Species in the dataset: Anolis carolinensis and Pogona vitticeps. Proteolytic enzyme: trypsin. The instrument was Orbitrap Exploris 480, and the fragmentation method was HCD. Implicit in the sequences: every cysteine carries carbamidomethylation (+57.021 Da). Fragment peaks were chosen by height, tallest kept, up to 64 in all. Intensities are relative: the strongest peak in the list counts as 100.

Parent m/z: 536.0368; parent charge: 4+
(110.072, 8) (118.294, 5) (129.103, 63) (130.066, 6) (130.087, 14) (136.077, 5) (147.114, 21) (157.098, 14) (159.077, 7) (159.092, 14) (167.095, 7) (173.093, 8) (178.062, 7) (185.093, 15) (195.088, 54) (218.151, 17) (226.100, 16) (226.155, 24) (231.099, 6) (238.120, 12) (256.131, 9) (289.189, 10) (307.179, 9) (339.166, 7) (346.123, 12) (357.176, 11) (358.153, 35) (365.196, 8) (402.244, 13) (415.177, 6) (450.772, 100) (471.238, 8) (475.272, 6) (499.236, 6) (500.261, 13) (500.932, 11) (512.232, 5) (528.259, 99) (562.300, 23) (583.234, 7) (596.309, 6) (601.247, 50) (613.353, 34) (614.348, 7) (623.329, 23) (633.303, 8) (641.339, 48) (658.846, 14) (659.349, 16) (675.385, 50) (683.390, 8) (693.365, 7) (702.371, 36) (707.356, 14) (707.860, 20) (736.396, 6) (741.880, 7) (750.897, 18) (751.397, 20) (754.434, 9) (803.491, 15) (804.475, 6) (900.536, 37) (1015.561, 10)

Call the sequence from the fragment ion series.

The neutral mass is 2140.118 Da for the 4+ precursor at m/z 536.0368.

y series, C-terminal residue first, counted from water plus a proton (19.018):
y1 147.114: +128.096 = K
y2 218.151: +71.037 = A
y3 289.189: +71.038 = A
y4 475.272: +186.083 = W
y5 562.300: +87.028 = S
y6 675.385: +113.085 = L/I
y7 803.491: +128.106 = K
y8 900.536: +97.045 = P
y9 1015.561: +115.025 = D
Between the last y ion and the whole peptide (MH+): 1125.56 = an unassigned stretch

Take a proton (1.007) as the start and read the b series from the N-terminus:
b2 195.088: +194.081 = a gap consistent with G + H
b3 358.153: +163.065 = Y
b4 471.238: +113.085 = L/I
b5 528.259: +57.021 = G
b6 641.339: +113.080 = L/I

From b 641.339, y 1015.561 and the neutral mass: 485.23 = an unassigned stretch

So far the sequence reads [gap 194.081]YLGL[gap 485.23]DPKLSWAAK, with masses in place of the unread parts. L = Leu or Ile.

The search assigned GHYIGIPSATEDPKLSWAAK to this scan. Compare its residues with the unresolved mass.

194.081 Da is GH, whose residues add up to 194.080.
485.23 Da is PSATE, whose residues add up to 485.212.
Whole peptide: calculated 2140.095 Da, measured 2140.118.

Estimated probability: 99%
Ions assigned:
m/z 110.072: imm. H
m/z 129.103: y1-H2O+
m/z 130.087: y1-NH3+
m/z 136.077: imm. Y
m/z 147.114: y1+
m/z 157.098: int(PS-CO)
m/z 159.077: int(SA)
m/z 159.092: imm. W
m/z 167.095: a2+
m/z 173.093: int(AT)
m/z 185.093: int(PS)
m/z 195.088: b2+
m/z 218.151: y2+
m/z 226.155: int(PK)
m/z 231.099: int(TE)
m/z 238.120: int(PSA-H2O)
m/z 256.131: int(PSA)
m/z 289.189: y3+
m/z 357.176: int(PSAT)
m/z 358.153: b3+
m/z 402.244: y7++
m/z 450.772: y8++
m/z 471.238: b4+
m/z 475.272: y4+
m/z 500.261: a5+
m/z 500.932: y14+++
m/z 528.259: b5+
m/z 562.300: y5+
m/z 601.247: int(PSATED)
m/z 613.353: a6+
m/z 623.329: y11++
m/z 641.339: b6+
m/z 658.846: y12++
m/z 659.349: y12++ 13C
m/z 675.385: y6+
m/z 683.390: int(PKLSWA)
m/z 693.365: y13-H2O++
m/z 702.371: y13++
m/z 741.880: y14-H2O++
m/z 750.897: y14++
m/z 751.397: y14++ 13C
m/z 803.491: y7+
m/z 900.536: y8+
m/z 1015.561: y9+